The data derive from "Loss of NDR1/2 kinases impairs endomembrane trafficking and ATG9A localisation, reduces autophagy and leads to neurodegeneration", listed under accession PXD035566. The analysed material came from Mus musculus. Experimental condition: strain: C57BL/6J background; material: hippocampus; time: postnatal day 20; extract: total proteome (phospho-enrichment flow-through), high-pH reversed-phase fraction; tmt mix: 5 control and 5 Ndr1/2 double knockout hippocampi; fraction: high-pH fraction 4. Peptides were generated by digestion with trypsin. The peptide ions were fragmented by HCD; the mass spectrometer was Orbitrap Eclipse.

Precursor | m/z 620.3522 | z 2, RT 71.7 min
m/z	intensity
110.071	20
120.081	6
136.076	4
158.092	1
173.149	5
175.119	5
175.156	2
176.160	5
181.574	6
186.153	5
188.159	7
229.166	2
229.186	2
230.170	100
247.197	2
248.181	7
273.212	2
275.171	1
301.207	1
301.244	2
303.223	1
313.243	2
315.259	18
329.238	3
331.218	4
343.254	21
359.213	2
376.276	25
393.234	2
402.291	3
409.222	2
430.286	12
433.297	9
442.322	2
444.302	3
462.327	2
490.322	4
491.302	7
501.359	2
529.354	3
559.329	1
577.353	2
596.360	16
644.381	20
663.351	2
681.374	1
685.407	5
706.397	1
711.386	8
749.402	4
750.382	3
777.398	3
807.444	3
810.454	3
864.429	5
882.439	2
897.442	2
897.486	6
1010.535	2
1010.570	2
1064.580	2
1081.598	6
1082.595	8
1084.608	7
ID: (tmt)-LFSGDDK(tmt) [strong]
Modifications: a TMT 6/10/11-plex tag on the N-terminus and a TMT 6/10/11-plex tag on K7; Theoretical neutral mass: 1238.6912 Da; Explained intensity: 47%; Backbone bonds with an ion: 5 of 6; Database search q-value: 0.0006; From protein: MKIAA0297 protein (Tecpr2, Q6ZQE1); Taxon: Mus musculus; Residues whose order the peaks leave open: G4-D5
Ion assignments: {"120.08": "imm(F)", "230.17": "intact tag", "315.26": "a1", "343.25": "b1", "376.28": "y1", "462.33": "a2", "490.32": "b2", "491.30": "y2", "577.35": "b3", "663.35": "y4", "749.40": "b5", "750.38": "y5", "864.43": "b6", "897.44": "y6"}